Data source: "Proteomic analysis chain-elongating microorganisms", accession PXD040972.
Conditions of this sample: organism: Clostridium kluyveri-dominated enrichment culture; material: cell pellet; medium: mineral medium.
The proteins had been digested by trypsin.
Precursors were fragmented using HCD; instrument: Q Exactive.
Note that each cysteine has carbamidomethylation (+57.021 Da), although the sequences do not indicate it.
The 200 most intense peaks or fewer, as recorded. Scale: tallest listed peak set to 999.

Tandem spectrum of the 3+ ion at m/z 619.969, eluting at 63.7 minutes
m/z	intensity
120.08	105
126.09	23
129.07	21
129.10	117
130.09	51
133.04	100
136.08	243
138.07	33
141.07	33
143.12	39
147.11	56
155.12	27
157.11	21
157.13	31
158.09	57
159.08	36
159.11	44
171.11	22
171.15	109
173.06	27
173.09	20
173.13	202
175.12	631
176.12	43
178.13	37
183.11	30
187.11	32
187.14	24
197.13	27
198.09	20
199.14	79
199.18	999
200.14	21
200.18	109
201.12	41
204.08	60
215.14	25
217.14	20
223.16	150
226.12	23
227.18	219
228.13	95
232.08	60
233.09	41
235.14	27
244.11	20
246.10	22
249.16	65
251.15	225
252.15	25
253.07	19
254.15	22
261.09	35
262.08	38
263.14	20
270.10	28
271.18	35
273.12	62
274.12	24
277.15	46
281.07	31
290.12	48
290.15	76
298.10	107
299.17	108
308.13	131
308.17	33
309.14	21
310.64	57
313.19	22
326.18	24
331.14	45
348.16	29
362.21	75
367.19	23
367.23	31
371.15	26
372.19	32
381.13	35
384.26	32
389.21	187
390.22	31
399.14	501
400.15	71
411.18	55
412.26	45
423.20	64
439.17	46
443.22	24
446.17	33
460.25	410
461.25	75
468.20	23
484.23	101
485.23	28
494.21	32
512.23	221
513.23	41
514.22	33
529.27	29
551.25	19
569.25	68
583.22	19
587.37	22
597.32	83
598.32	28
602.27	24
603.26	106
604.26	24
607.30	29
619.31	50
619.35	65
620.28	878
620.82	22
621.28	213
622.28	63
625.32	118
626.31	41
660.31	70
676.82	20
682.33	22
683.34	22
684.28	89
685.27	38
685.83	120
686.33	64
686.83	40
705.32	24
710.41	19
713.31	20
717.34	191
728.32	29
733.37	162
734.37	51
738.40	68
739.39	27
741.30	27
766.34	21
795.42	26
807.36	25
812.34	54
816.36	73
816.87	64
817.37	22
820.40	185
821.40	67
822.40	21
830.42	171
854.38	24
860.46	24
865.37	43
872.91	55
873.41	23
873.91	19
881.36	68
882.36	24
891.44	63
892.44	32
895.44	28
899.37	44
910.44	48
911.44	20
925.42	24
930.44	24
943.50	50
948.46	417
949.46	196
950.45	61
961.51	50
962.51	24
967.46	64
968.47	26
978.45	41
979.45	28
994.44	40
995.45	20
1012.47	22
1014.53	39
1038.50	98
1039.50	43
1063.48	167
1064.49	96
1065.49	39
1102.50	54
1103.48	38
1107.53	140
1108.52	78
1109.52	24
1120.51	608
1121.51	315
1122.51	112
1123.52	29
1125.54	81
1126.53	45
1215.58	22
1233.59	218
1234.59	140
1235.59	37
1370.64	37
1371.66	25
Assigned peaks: y1+ +R 175.12 | y2+ +D 290.15 | y3+ +V 389.21 | y4+ +A 460.25 | y5++ +C 310.64 | y6+ +I 733.37 | y6++ 367.19 | y7+ +S 820.40 | y8+ +A 891.44 | y9+ +G 948.46 | y10+ +N(+0.98) 1063.48 | y11+ +G 1120.51 | y12+ +L 1233.59 | y13+ +H 1370.64 | y13++ 685.83 | y15++ +TC 816.36 | y16++ +I 872.91 | b2+ +II 227.18 | b5+ +TCH 625.32 | b6+ +L 738.40 | b7+ +G 795.42 | b8+ +N(+0.98) 910.44 | b9+ +G 967.46 | b9++ 484.23 | b10+ +A 1038.50 | b11+ +S 1125.54 | y1-H2O+ 157.11 | y1-NH3+ 158.09 | y2-NH3+ 273.12 | y3-NH3+ 372.19 | y4-NH3+ 443.22 | y5-H2O+ 602.27 | y5-NH3+ 603.26 | y9-H2O+ 930.44 | y11-H2O+ 1102.50 | y11-NH3+ 1103.48 | y12-H2O+ 1215.58 | y13-H2O++ 676.82 | y15-H2O++ 807.36 | b5-H2O+ 607.30 | b9-NH3+ 950.45 | b11-H2O+ 1107.53 | a2+ 199.18 | a5+ 597.32 | a6+ 710.41 | int(GA) 129.07 | int(AS-H2O) 141.07 | int(LG-CO) 143.12 | int(AS) 159.08 | int(LG) 171.11 | int(GN(+0.98)) 173.06 | int(SI-CO) 173.13 | int(SI-H2O) 183.11 | int(IT-CO) 187.14 | int(IT-H2O) 197.13 | int(SI) 201.12 | int(CA-CO) 204.08 | int(IT) 215.14 | int(HL-CO) 223.16 | int(CA) 232.08 | int(HL) 251.15 | int(TC) 262.08 | int(CH-CO) 270.10 | int(IC) 274.12 | int(CH) 298.10 | int(HLG) 308.17 | int(CAV) 331.14 | int(TCH-H2O) 381.13 | int(TCH) 399.14 | int(CHL) 411.18 | int(HLGN(+0.98)) 423.20 | int(CAVD) 446.17 | int(CHLG) 468.20 | int(ITCH) 512.23 | immonium C(cam) 133.04 | y1+ iso1 176.12 | a2+ iso1 200.18 | int(HL) iso1 252.15 | y3+ iso1 390.22 | int(TCH) iso1 400.15 | y4+ iso1 461.25 | int(ITCH) iso1 513.23 | a5+ iso1 598.32 | y5-NH3+ iso1 604.26 | y13++ iso1 686.33 | y13++ iso2 686.83 | y6+ iso1 734.37 | y15++ iso1 816.87 | y15++ iso2 817.37 | y7+ iso1 821.40 | y7+ iso2 822.40 | y16++ iso1 873.41 | y16++ iso2 873.91 | y8+ iso1 892.44 | y9+ iso1 949.46 | b9+ iso1 968.47 | b10+ iso1 1039.50 | y10+ iso1 1064.49 | y10+ iso2 1065.49 | y11+ iso1 1121.51 | y11+ iso2 1122.51 | y11+ iso3 1123.52 | y12+ iso1 1234.59 | y12+ iso2 1235.59 | y13+ iso1 1371.66
Assignment: IITCHLGN(+0.98)GASICAVDR
Certainty: near certain
Modifications: deamidation on N8
Elemental formula: C76H128N24O26S2
Calculated monoisotopic mass: 1856.8873 Da
Matched intensity: 66%
Bonds covered: 15 of 16
Observed mass: 1856.885 Da
Stretches of unproven order: T3-C4